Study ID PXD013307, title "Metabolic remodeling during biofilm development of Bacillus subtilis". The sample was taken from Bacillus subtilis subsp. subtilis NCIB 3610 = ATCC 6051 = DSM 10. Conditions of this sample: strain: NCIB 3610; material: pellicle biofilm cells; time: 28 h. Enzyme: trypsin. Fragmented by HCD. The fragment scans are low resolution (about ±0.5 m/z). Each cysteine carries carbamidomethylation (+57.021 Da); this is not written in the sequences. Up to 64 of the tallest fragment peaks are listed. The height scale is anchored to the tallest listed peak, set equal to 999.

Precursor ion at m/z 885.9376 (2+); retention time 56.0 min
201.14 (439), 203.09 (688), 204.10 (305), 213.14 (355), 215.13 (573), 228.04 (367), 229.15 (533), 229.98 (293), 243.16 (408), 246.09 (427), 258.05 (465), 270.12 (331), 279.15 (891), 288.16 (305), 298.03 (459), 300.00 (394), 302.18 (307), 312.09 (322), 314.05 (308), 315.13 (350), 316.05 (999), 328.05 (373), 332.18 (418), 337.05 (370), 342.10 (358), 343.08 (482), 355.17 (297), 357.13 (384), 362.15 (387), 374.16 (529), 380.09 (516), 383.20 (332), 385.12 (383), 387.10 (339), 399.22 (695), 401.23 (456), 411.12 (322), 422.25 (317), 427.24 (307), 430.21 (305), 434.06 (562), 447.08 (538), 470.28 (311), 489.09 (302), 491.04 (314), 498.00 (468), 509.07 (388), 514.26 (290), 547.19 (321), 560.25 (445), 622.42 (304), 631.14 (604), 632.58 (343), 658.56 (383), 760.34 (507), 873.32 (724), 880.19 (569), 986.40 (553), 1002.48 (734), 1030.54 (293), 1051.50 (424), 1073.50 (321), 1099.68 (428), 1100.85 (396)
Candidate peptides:
1. M[+15.9949]MTEYLLLEAIDQGK (65%)
2. MM[+15.9949]TEYLLLEAIDQGK (35%)
Neutral mass: 1769.861 Da
Marked peaks (first sequence):
201.14 439 unknown
203.09 688 unknown
204.10 305 unknown
213.14 355 unknown
215.13 573 unknown
228.04 367 unknown
229.15 533 unknown
229.98 293 unknown
243.16 408 unknown
246.09 427 unknown
258.05 465 unknown
270.12 331 unknown
279.15 891 b2
288.16 305 unknown
298.03 459 unknown
300.00 394 unknown
302.18 307 unknown
312.09 322 unknown
314.05 308 unknown
315.13 350 unknown
316.05 999 unknown
328.05 373 unknown
332.18 418 y3
337.05 370 unknown
342.10 358 unknown
343.08 482 unknown
355.17 297 unknown
357.13 384 unknown
362.15 387 unknown
374.16 529 unknown
380.09 516 b3
383.20 332 unknown
385.12 383 unknown
387.10 339 unknown
399.22 695 unknown
401.23 456 unknown
411.12 322 unknown
422.25 317 unknown
427.24 307 unknown
430.21 305 unknown
434.06 562 unknown
447.08 538 y4
470.28 311 unknown
489.09 302 unknown
491.04 314 unknown
498.00 468 unknown
509.07 388 b4
514.26 290 unknown
547.19 321 unknown
560.25 445 y5
622.42 304 unknown
631.14 604 y6
632.58 343 unknown
658.56 383 unknown
760.34 507 y7
873.32 724 y8
880.19 569 unknown
986.40 553 y9
1002.48 734 unknown
1030.54 293 unknown
1051.50 424 unknown
1073.50 321 unknown
1099.68 428 y10
1100.85 396 unknown